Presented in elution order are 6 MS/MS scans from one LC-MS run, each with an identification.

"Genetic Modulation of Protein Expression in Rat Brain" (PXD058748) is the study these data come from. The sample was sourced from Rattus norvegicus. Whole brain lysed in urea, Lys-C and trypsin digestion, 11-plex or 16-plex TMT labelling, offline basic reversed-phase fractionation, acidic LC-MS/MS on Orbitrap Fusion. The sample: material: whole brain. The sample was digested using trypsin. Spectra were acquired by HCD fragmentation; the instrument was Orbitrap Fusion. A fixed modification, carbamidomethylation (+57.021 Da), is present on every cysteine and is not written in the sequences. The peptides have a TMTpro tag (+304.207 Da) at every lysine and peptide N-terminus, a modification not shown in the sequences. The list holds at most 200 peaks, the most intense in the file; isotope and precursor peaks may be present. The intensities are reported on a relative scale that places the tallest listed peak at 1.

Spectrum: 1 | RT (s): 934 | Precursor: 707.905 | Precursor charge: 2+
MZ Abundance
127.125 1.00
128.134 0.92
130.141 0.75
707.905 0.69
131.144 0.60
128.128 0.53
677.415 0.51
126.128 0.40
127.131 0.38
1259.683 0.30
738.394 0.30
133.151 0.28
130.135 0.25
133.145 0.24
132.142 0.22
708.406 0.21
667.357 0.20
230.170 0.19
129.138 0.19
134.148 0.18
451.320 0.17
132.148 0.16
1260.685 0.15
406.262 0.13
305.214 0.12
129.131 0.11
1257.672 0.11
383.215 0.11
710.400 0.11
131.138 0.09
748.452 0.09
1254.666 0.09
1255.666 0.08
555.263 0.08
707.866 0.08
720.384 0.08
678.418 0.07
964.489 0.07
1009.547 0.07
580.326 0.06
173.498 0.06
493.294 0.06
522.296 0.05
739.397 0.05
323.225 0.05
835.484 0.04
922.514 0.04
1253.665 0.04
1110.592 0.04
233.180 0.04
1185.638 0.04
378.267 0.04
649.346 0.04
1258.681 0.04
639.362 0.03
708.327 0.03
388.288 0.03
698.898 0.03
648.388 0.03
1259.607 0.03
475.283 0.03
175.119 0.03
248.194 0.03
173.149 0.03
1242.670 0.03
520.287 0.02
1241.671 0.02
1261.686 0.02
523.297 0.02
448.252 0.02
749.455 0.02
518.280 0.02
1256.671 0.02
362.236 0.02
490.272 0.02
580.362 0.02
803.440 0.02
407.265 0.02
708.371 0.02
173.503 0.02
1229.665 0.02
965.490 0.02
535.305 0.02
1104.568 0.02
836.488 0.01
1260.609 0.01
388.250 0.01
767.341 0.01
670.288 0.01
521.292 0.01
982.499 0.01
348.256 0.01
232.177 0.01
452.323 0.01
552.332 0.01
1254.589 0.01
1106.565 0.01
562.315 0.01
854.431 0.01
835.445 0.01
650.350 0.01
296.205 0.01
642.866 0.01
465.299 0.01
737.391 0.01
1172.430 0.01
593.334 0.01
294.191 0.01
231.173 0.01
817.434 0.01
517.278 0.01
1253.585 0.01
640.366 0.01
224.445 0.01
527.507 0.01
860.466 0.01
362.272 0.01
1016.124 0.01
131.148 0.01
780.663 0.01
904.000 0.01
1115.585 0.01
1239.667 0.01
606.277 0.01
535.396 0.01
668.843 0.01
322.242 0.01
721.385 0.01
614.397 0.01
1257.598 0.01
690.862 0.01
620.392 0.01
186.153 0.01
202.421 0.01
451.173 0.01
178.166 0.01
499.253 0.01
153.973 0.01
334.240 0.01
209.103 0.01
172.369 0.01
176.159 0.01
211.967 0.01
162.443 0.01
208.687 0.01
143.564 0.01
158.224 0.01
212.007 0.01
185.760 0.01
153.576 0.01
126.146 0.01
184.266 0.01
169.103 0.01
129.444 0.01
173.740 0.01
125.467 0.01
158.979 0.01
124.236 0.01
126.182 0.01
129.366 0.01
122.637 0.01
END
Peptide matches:
- TSSSAPEK 99%
Monoisotopic mass: 1413.7961 Da
Fragment matches: 451.32 [y1]; 580.36 [y2]; 677.42 [y3]; 748.45 [y4]; 835.48 [y5]; 922.51 [y6]; 1009.55 [y7]; 406.26 [b1]; 493.29 [b2]; 580.33 [b3]; 667.36 [b4]; 738.39 [b5]; 835.45 [b6]; 964.49 [b7]; 475.28 [b2-H2O]; 562.32 [b3-H2O]; 649.35 [b4-H2O]; 720.38 [b5-H2O]; 817.43 [b6-H2O]; 378.27 [a1]; 465.30 [a2]; 552.33 [a3]; 639.36 [a4]; 710.40 [a5]; 698.90 [prec-H2O²⁺]; 707.91 [prec²⁺]; 305.21 [tag ion]; 126.13 [reporter]; 127.13 [reporter]; 127.13 [reporter]; 128.13 [reporter]; 128.13 [reporter]; 129.13 [reporter]; 129.14 [reporter]; 130.14 [reporter]; 130.14 [reporter]; 131.14 [reporter]; 131.14 [reporter]; 131.15 [reporter]; 132.14 [reporter]; 132.15 [reporter]; 133.15 [reporter]; 133.15 [reporter]; 134.15 [reporter]; 407.27 [b1 13C]; 452.32 [y1 13C]; 640.37 [a4 13C]; 650.35 [b4-H2O 13C]; 678.42 [y3 13C]; 708.41 [prec²⁺ 13C]; 721.39 [b5-H2O 13C]; 739.40 [b5 13C]; 749.46 [y4 13C]; 836.49 [y5 13C]; 965.49 [b7 13C]

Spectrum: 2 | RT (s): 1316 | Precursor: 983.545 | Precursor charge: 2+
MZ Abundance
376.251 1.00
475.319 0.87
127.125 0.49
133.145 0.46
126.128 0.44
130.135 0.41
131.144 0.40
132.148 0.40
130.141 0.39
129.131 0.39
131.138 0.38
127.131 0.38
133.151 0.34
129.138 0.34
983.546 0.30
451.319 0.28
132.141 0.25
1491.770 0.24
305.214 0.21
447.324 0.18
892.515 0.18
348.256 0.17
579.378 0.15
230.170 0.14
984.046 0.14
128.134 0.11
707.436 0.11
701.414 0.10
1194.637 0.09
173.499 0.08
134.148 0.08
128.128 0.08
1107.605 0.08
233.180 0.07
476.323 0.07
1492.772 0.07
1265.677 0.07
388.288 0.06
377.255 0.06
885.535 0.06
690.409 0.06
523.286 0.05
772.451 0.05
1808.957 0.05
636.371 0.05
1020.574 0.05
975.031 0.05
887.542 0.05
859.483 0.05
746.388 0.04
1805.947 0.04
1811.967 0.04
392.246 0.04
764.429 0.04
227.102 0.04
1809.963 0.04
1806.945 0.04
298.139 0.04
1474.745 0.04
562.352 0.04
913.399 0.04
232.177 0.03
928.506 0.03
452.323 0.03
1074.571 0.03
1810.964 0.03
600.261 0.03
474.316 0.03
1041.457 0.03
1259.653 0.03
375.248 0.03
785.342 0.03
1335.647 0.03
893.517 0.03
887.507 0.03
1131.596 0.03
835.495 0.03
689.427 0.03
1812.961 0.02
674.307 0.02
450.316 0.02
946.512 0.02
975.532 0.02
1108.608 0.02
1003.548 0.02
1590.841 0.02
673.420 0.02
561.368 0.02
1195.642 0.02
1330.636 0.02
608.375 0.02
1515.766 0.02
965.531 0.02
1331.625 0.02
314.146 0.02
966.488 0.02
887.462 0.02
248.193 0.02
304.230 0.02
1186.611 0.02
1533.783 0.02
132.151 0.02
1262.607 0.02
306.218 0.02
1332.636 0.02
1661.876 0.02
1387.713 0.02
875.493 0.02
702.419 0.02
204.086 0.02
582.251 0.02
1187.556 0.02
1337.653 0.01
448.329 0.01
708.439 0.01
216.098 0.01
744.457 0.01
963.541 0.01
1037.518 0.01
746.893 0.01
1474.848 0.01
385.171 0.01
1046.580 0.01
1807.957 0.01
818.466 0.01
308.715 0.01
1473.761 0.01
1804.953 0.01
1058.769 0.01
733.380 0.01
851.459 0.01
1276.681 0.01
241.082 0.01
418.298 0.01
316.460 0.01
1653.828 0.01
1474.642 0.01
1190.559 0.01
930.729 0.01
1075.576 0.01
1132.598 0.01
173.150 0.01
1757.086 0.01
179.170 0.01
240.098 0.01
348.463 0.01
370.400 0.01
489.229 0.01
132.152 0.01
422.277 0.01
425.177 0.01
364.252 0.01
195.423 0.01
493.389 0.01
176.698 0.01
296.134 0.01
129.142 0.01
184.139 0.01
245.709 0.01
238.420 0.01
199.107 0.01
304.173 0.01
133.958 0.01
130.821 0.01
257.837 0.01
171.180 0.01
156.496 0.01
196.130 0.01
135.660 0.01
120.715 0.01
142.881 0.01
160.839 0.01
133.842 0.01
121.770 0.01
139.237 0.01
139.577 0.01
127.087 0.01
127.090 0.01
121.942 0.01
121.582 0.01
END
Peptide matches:
- AVPEASSQGQQQK 99%
Monoisotopic mass: 1965.0776 Da
Fragment matches: 451.32 [y1]; 579.38 [y2]; 707.44 [y3]; 835.50 [y4]; 892.52 [y5]; 1020.57 [y6]; 1107.61 [y7]; 1194.64 [y8]; 1265.68 [y9]; 1491.77 [y11]; 746.39 [y11²⁺]; 1590.84 [y12]; 376.25 [b1]; 475.32 [b2]; 701.41 [b4]; 772.45 [b5]; 859.48 [b6]; 946.51 [b7]; 1074.57 [b8]; 1131.60 [b9]; 1259.65 [b10]; 1387.71 [b11]; 1515.77 [b12]; 561.37 [y2-H2O]; 562.35 [y2-NH3]; 689.43 [y3-H2O]; 690.41 [y3-NH3]; 818.47 [y4-NH3]; 875.49 [y5-NH3]; 1003.55 [y6-NH3]; 1473.76 [y11-H2O]; 1474.75 [y11-NH3]; 928.51 [b7-H2O]; 348.26 [a1]; 447.32 [a2]; 673.42 [a4]; 744.46 [a5]; 1046.58 [a8]; 975.03 [prec-NH3²⁺]; 983.55 [prec²⁺]; 199.11 [internal PE-CO]; 216.10 [internal SQ]; 227.10 [internal PE]; 298.14 [internal PEA]; 314.15 [internal QGQ]; 385.17 [internal PEAS]; 600.26 [internal PEASSQ]; 305.21 [tag ion]; 126.13 [reporter]; 127.13 [reporter]; 127.13 [reporter]; 128.13 [reporter]; 128.13 [reporter]; 129.13 [reporter]; 129.14 [reporter]; 129.14 [reporter]; 130.14 [reporter]; 130.14 [reporter]; 131.14 [reporter]; 131.14 [reporter]; 132.14 [reporter]; 132.15 [reporter]; 132.15 [reporter]; 132.15 [reporter]; 133.15 [reporter]; 133.15 [reporter]; 134.15 [reporter]; 306.22 [tag ion 13C]; 377.26 [b1 13C]; 448.33 [a2 13C]; 452.32 [y1 13C]; 476.32 [b2 13C]; 702.42 [b4 13C]; 708.44 [y3 13C]; 746.89 [y11²⁺ 13C]; 893.52 [y5 13C]; 975.53 [prec-NH3²⁺ 13C]; 984.05 [prec²⁺ 13C]; 1075.58 [b8 13C]; 1108.61 [y7 13C]; 1132.60 [b9 13C]; 1195.64 [y8 13C]; 1492.77 [y11 13C]

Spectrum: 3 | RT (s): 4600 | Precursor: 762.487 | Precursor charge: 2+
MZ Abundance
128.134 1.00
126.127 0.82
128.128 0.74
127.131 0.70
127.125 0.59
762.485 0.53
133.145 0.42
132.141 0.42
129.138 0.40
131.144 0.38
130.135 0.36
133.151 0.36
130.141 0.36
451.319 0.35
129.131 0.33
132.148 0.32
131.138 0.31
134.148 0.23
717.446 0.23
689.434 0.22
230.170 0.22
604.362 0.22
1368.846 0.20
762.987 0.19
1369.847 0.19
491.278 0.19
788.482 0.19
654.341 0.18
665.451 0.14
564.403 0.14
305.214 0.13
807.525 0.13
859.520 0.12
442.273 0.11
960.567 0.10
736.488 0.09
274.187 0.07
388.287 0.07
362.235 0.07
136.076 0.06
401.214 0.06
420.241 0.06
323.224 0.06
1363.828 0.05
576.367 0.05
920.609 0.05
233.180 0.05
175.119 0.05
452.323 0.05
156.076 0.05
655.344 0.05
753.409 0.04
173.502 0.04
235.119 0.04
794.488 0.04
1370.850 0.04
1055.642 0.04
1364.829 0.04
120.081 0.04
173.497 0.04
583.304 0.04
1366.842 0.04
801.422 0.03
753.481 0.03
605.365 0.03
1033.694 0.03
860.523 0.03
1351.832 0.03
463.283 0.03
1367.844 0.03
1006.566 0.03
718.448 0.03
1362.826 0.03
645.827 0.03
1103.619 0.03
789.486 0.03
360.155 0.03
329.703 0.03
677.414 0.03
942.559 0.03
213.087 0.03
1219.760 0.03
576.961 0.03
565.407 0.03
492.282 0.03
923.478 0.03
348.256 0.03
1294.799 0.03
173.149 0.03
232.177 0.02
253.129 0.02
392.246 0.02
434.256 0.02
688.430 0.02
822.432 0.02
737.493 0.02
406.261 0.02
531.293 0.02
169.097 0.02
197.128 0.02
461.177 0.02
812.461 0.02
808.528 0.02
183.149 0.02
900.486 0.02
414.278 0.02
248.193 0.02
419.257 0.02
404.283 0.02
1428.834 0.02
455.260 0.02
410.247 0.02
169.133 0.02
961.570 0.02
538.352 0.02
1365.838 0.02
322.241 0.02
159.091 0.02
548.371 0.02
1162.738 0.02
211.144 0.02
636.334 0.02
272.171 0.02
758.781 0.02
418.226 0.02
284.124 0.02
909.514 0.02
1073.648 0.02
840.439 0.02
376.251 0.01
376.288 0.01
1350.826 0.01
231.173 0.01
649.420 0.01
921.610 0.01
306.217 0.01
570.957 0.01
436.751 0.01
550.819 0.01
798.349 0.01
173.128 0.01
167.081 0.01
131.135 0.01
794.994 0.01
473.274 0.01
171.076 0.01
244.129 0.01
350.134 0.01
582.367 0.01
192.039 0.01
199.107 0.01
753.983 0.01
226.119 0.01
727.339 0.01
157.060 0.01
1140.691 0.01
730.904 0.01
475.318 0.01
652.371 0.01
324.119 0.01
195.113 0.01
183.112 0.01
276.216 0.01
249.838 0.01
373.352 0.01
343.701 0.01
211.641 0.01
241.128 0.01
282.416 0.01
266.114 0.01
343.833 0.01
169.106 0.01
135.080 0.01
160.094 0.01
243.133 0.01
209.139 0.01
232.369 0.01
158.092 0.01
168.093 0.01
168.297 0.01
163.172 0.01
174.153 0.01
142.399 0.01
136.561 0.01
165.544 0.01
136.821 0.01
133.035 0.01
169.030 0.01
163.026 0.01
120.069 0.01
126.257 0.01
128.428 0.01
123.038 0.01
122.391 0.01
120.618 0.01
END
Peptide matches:
- GELLAATLK 99%
Monoisotopic mass: 1522.9580 Da
Fragment matches: 451.32 [y1]; 564.40 [y2]; 665.45 [y3]; 736.49 [y4]; 807.53 [y5]; 920.61 [y6]; 1033.69 [y7]; 1162.74 [y8]; 362.24 [b1]; 491.28 [b2]; 604.36 [b3]; 717.45 [b4]; 788.48 [b5]; 859.52 [b6]; 960.57 [b7]; 1073.65 [b8]; 942.56 [b7-H2O]; 1055.64 [b8-H2O]; 463.28 [a2]; 576.37 [a3]; 753.48 [prec-H2O²⁺]; 762.49 [prec²⁺]; 226.12 [internal AAT-H2O]; 243.13 [internal EL]; 244.13 [internal AAT]; 305.21 [tag ion]; 126.13 [reporter]; 127.13 [reporter]; 127.13 [reporter]; 128.13 [reporter]; 128.13 [reporter]; 129.13 [reporter]; 129.14 [reporter]; 130.14 [reporter]; 130.14 [reporter]; 131.14 [reporter]; 131.14 [reporter]; 131.14 [reporter]; 132.14 [reporter]; 132.15 [reporter]; 133.15 [reporter]; 133.15 [reporter]; 134.15 [reporter]; 306.22 [tag ion 13C]; 452.32 [y1 13C]; 492.28 [b2 13C]; 565.41 [y2 13C]; 605.37 [b3 13C]; 718.45 [b4 13C]; 737.49 [y4 13C]; 753.98 [prec-H2O²⁺ 13C]; 762.99 [prec²⁺ 13C]; 789.49 [b5 13C]; 808.53 [y5 13C]; 860.52 [b6 13C]; 921.61 [y6 13C]; 961.57 [b7 13C]

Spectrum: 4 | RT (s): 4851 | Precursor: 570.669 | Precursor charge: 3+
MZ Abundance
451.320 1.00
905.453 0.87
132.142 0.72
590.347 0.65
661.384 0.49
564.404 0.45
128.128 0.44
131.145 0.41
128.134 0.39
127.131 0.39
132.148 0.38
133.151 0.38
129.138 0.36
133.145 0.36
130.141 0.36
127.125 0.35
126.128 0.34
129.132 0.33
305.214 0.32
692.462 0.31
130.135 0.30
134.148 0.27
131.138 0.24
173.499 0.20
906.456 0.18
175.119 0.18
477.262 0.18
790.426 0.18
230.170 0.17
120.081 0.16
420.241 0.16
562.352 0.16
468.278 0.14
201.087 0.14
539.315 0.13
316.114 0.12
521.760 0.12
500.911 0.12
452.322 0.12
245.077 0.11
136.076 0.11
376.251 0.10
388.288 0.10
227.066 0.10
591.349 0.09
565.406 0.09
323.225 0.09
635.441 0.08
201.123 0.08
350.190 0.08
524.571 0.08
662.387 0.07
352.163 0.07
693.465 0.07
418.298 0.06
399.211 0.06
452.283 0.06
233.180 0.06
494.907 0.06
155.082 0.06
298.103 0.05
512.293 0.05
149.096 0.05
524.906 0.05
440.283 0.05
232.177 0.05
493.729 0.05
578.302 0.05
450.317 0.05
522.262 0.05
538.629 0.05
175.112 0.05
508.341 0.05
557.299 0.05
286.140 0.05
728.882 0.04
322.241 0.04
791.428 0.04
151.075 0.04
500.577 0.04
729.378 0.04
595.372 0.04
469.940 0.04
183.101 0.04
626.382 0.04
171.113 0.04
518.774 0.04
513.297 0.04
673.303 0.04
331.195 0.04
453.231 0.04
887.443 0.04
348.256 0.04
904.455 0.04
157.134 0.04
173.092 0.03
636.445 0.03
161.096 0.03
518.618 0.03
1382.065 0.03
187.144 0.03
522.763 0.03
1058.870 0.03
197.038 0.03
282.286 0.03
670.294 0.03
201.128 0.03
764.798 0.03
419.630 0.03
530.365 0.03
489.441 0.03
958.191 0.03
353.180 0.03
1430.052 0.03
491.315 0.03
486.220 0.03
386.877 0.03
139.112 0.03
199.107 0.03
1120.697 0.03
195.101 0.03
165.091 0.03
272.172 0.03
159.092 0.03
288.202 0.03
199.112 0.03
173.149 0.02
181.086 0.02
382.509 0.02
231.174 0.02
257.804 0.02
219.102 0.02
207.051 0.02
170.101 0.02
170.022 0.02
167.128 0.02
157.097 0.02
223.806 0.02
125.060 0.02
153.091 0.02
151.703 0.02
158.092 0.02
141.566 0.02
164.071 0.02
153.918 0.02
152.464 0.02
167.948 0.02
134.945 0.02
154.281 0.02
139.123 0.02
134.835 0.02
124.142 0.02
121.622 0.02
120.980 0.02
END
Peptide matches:
- DGLAEDLGALK 99%
Monoisotopic mass: 1708.9856 Da
Fragment matches: 451.32 [y1]; 564.40 [y2]; 635.44 [y3]; 692.46 [y4]; 420.24 [b1]; 477.26 [b2]; 590.35 [b3]; 661.38 [b4]; 790.43 [b5]; 905.45 [b6]; 887.44 [b6-H2O]; 562.35 [a3]; 171.11 [internal GL]; 173.09 [internal AE-CO]; 201.09 [internal AE]; 227.07 [internal ED-H2O]; 245.08 [internal ED]; 286.14 [internal DLG]; 298.10 [internal AED-H2O]; 316.11 [internal AED]; 305.21 [tag ion]; 126.13 [reporter]; 127.13 [reporter]; 127.13 [reporter]; 128.13 [reporter]; 128.13 [reporter]; 129.13 [reporter]; 129.14 [reporter]; 130.14 [reporter]; 130.14 [reporter]; 131.14 [reporter]; 131.15 [reporter]; 132.14 [reporter]; 132.15 [reporter]; 133.15 [reporter]; 133.15 [reporter]; 134.15 [reporter]; 452.32 [y1 13C]; 565.41 [y2 13C]; 591.35 [b3 13C]; 636.45 [y3 13C]; 662.39 [b4 13C]; 693.47 [y4 13C]; 791.43 [b5 13C]; 906.46 [b6 13C]

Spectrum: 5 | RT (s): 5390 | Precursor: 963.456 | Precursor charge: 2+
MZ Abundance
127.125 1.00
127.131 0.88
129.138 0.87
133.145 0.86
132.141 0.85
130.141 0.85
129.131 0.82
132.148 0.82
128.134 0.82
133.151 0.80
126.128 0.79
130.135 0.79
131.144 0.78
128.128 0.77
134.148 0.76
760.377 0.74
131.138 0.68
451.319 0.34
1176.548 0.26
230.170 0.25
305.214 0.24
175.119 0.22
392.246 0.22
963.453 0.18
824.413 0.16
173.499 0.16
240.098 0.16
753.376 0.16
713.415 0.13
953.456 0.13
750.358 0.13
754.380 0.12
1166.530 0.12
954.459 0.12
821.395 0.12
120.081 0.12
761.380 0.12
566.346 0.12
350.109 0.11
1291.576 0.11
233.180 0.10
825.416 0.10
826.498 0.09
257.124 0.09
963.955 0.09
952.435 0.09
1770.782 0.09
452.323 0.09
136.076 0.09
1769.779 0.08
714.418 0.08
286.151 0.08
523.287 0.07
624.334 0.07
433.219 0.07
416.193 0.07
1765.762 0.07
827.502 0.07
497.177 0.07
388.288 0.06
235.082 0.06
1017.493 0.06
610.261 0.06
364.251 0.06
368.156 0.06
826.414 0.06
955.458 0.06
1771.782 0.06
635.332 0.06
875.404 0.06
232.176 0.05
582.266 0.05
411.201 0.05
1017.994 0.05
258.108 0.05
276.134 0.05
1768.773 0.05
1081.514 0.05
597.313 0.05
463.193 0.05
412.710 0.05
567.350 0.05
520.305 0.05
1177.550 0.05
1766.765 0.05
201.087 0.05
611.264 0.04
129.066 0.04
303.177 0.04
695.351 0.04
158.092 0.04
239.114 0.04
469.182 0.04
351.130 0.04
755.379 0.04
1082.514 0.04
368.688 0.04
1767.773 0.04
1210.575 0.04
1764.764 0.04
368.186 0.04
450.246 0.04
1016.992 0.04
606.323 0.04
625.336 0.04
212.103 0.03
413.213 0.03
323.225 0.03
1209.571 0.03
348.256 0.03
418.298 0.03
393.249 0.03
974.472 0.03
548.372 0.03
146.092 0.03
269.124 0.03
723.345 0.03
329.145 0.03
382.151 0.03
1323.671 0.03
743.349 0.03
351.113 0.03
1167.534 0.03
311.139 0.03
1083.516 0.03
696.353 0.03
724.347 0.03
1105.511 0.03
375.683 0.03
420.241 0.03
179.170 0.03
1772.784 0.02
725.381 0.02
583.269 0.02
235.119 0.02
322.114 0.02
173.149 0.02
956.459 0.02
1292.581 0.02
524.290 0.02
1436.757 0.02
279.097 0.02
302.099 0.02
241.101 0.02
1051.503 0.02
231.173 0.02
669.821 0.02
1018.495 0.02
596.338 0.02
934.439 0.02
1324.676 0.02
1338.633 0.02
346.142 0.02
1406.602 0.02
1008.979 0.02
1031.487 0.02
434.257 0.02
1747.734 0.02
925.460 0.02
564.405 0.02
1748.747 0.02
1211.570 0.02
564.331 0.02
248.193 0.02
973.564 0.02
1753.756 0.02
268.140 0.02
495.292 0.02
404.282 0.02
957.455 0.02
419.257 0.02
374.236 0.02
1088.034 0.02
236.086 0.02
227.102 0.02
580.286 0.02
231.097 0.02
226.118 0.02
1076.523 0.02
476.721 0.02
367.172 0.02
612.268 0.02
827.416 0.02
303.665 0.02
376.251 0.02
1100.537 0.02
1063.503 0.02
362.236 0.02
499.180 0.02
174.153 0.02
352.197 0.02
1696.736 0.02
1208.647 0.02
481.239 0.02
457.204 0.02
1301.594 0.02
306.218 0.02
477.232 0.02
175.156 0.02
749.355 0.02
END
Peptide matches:
- SQDDAMVDYFFQR 99%
Monoisotopic mass: 1924.8950 Da
Fragment matches: 175.12 [y1]; 303.18 [y2]; 450.25 [y3]; 597.31 [y4]; 760.38 [y5]; 875.40 [y6]; 974.47 [y7]; 1105.51 [y8]; 1176.55 [y9]; 1291.58 [y10]; 1406.60 [y11]; 392.25 [b1]; 520.31 [b2]; 635.33 [b3]; 750.36 [b4]; 821.40 [b5]; 952.44 [b6]; 1051.50 [b7]; 1166.53 [b8]; 158.09 [y1-NH3]; 286.15 [y2-NH3]; 433.22 [y3-NH3]; 580.29 [y4-NH3]; 743.35 [y5-NH3]; 364.25 [a1]; 963.45 [prec²⁺]; 302.10 [internal DDA]; 346.14 [internal MVD]; 120.08 [F immonium]; 136.08 [Y immonium]; 305.21 [tag ion]; 126.13 [reporter]; 127.13 [reporter]; 127.13 [reporter]; 128.13 [reporter]; 128.13 [reporter]; 129.13 [reporter]; 129.14 [reporter]; 130.14 [reporter]; 130.14 [reporter]; 131.14 [reporter]; 131.14 [reporter]; 132.14 [reporter]; 132.15 [reporter]; 133.15 [reporter]; 133.15 [reporter]; 134.15 [reporter]; 306.22 [tag ion 13C]; 393.25 [b1 13C]; 761.38 [y5 13C]; 963.96 [prec²⁺ 13C]; 1167.53 [b8 13C]; 1177.55 [y9 13C]; 1292.58 [y10 13C]

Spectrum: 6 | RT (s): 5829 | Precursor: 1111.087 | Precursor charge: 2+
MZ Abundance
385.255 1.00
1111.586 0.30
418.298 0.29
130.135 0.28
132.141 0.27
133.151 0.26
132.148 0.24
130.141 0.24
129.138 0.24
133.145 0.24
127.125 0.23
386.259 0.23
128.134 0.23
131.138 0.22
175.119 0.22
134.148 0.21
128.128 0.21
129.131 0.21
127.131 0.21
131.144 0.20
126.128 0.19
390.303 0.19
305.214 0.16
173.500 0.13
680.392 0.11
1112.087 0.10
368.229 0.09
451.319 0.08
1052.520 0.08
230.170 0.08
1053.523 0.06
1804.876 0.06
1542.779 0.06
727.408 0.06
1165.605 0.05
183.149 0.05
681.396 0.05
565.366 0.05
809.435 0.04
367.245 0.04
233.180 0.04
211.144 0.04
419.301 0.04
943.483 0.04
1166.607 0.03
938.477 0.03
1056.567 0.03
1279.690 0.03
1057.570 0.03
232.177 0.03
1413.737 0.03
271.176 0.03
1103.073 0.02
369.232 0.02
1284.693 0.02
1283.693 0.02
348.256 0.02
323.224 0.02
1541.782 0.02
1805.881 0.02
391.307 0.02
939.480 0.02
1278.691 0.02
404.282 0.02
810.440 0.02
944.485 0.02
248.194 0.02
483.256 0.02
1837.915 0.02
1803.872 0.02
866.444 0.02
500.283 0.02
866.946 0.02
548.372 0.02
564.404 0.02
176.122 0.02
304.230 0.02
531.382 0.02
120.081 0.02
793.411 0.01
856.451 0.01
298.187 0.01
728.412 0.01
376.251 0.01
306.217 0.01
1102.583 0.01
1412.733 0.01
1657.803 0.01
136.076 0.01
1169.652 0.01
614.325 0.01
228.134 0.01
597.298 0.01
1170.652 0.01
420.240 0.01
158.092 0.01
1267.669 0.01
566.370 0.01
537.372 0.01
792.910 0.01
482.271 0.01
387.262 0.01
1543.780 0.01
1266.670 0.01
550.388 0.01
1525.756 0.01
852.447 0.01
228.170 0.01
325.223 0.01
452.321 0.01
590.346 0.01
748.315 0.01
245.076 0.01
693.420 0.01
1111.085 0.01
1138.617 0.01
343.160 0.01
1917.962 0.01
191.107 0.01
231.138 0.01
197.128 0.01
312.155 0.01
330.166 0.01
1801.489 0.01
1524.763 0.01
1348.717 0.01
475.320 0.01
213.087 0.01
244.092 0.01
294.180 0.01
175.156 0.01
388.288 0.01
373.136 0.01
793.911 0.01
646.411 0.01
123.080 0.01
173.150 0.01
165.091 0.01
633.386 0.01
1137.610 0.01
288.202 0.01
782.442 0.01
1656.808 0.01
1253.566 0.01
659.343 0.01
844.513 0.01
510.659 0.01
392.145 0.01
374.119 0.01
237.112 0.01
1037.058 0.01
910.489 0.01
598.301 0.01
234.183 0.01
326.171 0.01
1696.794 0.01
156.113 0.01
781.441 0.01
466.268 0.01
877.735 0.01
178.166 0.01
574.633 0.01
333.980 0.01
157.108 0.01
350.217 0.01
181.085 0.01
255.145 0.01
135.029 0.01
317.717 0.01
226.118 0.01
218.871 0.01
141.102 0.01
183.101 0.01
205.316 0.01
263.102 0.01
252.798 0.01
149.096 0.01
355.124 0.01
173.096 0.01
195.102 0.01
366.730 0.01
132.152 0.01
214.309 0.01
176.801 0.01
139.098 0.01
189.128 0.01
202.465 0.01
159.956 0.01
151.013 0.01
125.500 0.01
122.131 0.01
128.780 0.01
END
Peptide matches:
- IFDEENILSELNDPLR 99%
Monoisotopic mass: 2220.1599 Da
Fragment matches: 175.12 [y1]; 288.20 [y2]; 385.26 [y3]; 500.28 [y4]; 614.33 [y5]; 727.41 [y6]; 856.45 [y7]; 943.48 [y8]; 1056.57 [y9]; 1169.65 [y10]; 1283.69 [y11]; 1412.73 [y12]; 1541.78 [y13]; 1656.81 [y14]; 1803.87 [y15]; 418.30 [b1]; 565.37 [b2]; 680.39 [b3]; 809.44 [b4]; 938.48 [b5]; 1052.52 [b6]; 1165.61 [b7]; 1278.69 [b8]; 157.11 [y1-H2O]; 158.09 [y1-NH3]; 271.18 [y2-NH3]; 367.25 [y3-H2O]; 368.23 [y3-NH3]; 482.27 [y4-H2O]; 483.26 [y4-NH3]; 597.30 [y5-NH3]; 1266.67 [y11-NH3]; 1524.76 [y13-NH3]; 390.30 [a1]; 537.37 [a2]; 781.44 [a4]; 1137.61 [a7]; 1111.09 [prec²⁺]; 183.15 [internal PL-CO]; 211.14 [internal PL]; 213.09 [internal DP]; 228.13 [internal NI]; 244.09 [internal EN]; 245.08 [internal DE]; 263.10 [internal FD]; 312.16 [internal LSE-H2O]; 326.17 [internal DPL]; 330.17 [internal LSE]; 343.16 [internal LND]; 355.12 [internal EEN-H2O]; 373.14 [internal EEN]; 374.12 [internal DEE]; 392.15 [internal FDE]; 120.08 [F immonium]; 305.21 [tag ion]; 126.13 [reporter]; 127.13 [reporter]; 127.13 [reporter]; 128.13 [reporter]; 128.13 [reporter]; 129.13 [reporter]; 129.14 [reporter]; 130.14 [reporter]; 130.14 [reporter]; 131.14 [reporter]; 131.14 [reporter]; 132.14 [reporter]; 132.15 [reporter]; 132.15 [reporter]; 133.15 [reporter]; 133.15 [reporter]; 134.15 [reporter]; 176.12 [y1 13C]; 306.22 [tag ion 13C]; 369.23 [y3-NH3 13C]; 386.26 [y3 13C]; 387.26 [y3 13C2]; 391.31 [a1 13C]; 419.30 [b1 13C]; 566.37 [b2 13C]; 598.30 [y5-NH3 13C]; 681.40 [b3 13C]; 728.41 [y6 13C]; 810.44 [b4 13C]; 939.48 [b5 13C]; 944.49 [y8 13C]; 1053.52 [b6 13C]; 1057.57 [y9 13C]; 1138.62 [a7 13C]; 1166.61 [b7 13C]; 1170.65 [y10 13C]; 1267.67 [y11-NH3 13C]; 1279.69 [b8 13C]; 1284.69 [y11 13C]; 1525.76 [y13-NH3 13C]; 1657.80 [y14 13C]